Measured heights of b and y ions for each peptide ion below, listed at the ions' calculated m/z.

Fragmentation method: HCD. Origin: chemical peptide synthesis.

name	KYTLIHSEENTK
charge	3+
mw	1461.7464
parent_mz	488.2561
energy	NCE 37
147.113 : 581 [y1+]
248.160 : 330 [y2+]
292.166 : 121 [b2+]
362.203 : 233 [y3+]
378.724 : 57 [b6++]
422.693 : 529 [y7++]
479.235 : 118 [y8++]
491.246 : 274 [y4+]
506.297 : 103 [b4+]
535.777 : 111 [y9++]
586.301 : 151 [y10++]
608.304 : 58 [b10++]
619.381 : 106 [b5+]
620.289 : 172 [y5+]
658.828 : 100 [b11++]
667.833 : 128 [y11++]
707.321 : 1000 [y6+]
844.380 : 715 [y7+]
957.464 : 224 [y8+]
1070.548 : 84 [y9+]

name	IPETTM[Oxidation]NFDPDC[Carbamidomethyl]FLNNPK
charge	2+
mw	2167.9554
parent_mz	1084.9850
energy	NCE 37
147.113 : 228 [y1+]
211.144 : 304 [b2+]
244.166 : 1000 [y2+]
340.187 : 60 [b3+]
358.208 : 322 [y3+]
441.234 : 119 [b4+]
472.251 : 351 [y4+]
585.336 : 216 [y5+]
732.404 : 124 [y6+]
892.435 : 242 [y7+]
950.429 : 44 [b8+]
1007.461 : 39 [y8+]
1065.456 : 192 [b9+]
1104.514 : 871 [y9+]
1219.541 : 195 [y10+]

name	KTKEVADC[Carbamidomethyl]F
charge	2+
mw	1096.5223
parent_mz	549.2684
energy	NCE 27
166.086 : 446 [y1+]
230.150 : 130 [b2+]
326.117 : 1000 [y2+]
329.200 : 12 [b6++]
358.245 : 86 [b3+]
386.714 : 198 [b7++]
441.144 : 160 [y3+]
466.729 : 645 [b8++]
487.287 : 93 [b4+]
512.181 : 160 [y4+]
586.356 : 407 [b5+]
611.249 : 90 [y5+]
657.393 : 432 [b6+]
740.292 : 53 [y6+]
772.420 : 960 [b7+]
868.387 : 210 [y7+]
932.451 : 479 [b8+]
969.435 : 463 [y8+]